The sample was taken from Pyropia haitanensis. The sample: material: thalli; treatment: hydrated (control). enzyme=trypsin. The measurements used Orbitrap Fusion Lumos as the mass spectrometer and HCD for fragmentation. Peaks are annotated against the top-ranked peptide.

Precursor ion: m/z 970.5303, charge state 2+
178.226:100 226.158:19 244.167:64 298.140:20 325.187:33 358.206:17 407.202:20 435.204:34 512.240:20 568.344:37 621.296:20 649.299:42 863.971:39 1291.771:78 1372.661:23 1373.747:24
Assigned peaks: 226.16 y2-18 | 244.17 y2 | 298.14 PAE internal | 325.19 PLN internal | 358.21 y3 | 435.20 PAEH internal | 512.24 b5 | 568.34 y5 | 649.30 b6 | 1291.77 y12
Best hit: VDPAEHPVLLTEAPLNPK, very likely
Elemental formula: C88H142N22O27 | Calculated mass: 1939.0415 Da | Precursor mass error: +2.4 ppm | Bonds covered: 5 of 17 | Observed mass: 1939.046 Da | Residues whose order the peaks leave open: V1-E5, P7-A13, P14-L15, P17-K18